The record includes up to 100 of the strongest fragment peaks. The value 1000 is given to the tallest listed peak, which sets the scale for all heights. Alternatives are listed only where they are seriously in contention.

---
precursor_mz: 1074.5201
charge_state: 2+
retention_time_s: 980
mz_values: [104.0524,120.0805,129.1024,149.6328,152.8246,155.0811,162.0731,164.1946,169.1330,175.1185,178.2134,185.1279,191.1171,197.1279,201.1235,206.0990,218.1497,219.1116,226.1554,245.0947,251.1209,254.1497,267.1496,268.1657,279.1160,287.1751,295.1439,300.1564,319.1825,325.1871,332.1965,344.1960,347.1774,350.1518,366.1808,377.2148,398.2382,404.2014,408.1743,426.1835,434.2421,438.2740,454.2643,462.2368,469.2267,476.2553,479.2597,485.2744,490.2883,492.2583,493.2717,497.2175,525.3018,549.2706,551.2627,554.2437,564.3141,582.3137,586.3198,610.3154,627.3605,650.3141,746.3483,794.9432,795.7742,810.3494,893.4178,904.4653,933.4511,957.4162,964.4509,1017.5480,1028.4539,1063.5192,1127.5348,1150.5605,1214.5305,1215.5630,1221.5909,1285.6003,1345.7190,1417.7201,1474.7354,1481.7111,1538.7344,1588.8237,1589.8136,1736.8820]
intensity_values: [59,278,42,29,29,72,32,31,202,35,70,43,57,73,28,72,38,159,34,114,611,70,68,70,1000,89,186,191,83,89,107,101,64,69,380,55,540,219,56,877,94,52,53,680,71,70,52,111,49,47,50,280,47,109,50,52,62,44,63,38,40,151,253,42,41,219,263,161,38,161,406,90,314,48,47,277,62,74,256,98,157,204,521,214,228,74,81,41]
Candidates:
  MFFALGPVASVAFC[+57.0215]TSPM[+15.9949]AK (prob. 99%)
Modified residues: carbamidomethylation on C14 and oxidation on M18 | Explained intensity: 79% | Backbone bonds with an ion: 14 of 19 | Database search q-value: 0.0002 | Order not shown by the fragments: M1-F2, P7-V8, A9-S10, P17-M18, A19-K20
Peak labels: y2 218.15, y4 462.24, y5 549.27, y6 650.31, y7 810.35, y8 957.42, y9 1028.45, y10 1127.53, y12 1285.60, y14 1481.71, y15 1538.73, b2 279.12, b3 426.18, b4 497.22, y1-H2O 129.10, y2-NH3 201.12, y3-H2O 347.18, y4-CH4SO 398.24, y5-CH4SO 485.27, y6-CH4SO 586.32, y7-CH4SO 746.35, y8-CH4SO 893.42, y9-CH4SO 964.45, y10-CH4SO 1063.52, y11-CH4SO 1150.56, y12-CH4SO 1221.59, y14-CH4SO 1417.72, y15-CH4SO 1474.74, b3-H2O 408.17, a2 251.12, a4 469.23, int GP 155.08, int PV-CO 169.13, int FA-CO 191.12, int PV 197.13, int FA 219.11, int PM[+15.9949] 245.09, int GPV 254.15, int FF-CO 267.15, int LGP 268.17, int FF 295.14, int GPVA 325.19, int FAL 332.20, int FFA 366.18, int PVASV 454.26, int PVASVA 525.30, Imm-M 104.05, Imm-F 120.08
Likely interfering peptide: LADLFGWSQLIYNHITTR [z=2] - y1 175.12, b2 185.13, b3 300.16, y3 377.21, y5 627.36, y7 904.47, y8 1017.55, y11 1345.72, y13 1588.82

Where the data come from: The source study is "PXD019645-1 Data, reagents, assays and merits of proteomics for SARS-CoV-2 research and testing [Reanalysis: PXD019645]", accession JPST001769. Digestion: trypsin. Tandem mass spectra were obtained on Orbitrap Fusion Lumos.